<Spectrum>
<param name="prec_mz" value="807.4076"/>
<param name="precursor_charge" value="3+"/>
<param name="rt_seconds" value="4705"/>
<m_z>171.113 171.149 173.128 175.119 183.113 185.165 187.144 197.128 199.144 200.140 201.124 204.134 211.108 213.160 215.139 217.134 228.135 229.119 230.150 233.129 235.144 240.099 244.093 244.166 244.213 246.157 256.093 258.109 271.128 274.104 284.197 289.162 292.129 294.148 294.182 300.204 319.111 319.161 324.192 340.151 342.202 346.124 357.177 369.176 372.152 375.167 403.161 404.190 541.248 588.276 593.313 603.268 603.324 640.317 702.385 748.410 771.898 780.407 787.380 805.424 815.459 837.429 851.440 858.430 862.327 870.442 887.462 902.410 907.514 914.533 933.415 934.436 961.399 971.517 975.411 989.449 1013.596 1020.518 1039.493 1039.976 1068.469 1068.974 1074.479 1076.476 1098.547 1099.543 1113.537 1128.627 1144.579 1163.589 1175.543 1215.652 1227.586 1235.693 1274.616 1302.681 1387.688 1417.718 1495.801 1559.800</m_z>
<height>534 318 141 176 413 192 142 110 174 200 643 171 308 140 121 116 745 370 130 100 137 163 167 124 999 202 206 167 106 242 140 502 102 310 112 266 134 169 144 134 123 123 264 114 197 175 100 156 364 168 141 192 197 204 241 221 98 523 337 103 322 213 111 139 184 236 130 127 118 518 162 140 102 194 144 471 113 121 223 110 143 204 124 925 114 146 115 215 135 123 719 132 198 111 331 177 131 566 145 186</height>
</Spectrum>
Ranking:
* LNEQYVNPYNTILHQWIM(+15.99)K	strong
Modifications: oxidation on M18 | Elemental formula: C111H166N28O31S | Precursor error: +0.6 ppm | Share of listed intensity explained: 19% | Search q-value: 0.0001 | Species: Entamoeba histolytica | Neutral mass: 2419.201 Da | Residues the ladder does not order: L1-N2, Q4-V6, P8-I12, H14-Q15, W16-I17, M18-K19
Peak labels:
228.135	b2
780.407	y12(2+)
294.148	y2
211.108	b2-17
357.177	b3
748.410	y12-64(2+)
837.429	y13(2+)
200.140	a2
971.517	y7
1559.800	y12
1495.801	y12-64
593.313	y4
858.430	y6
340.151	b3-17
230.150	y2-64
907.514	y7-64
1235.693	y10-64
805.424	y13-64(2+)
771.898	y12-17(2+)

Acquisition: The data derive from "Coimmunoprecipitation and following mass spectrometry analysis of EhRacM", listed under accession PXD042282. Species of origin: Entamoeba histolytica HM-1:IMSS. Recorded for this sample: strain: HM-1:IMSS; material: trophozoites; genotype: HA-EhRacM overexpression; treatment: DSP crosslinking; medium: BIS medium; extract: anti-HA co-immunoprecipitation eluate. Protein cleavage by trypsin. Instrument: Orbitrap Fusion Lumos.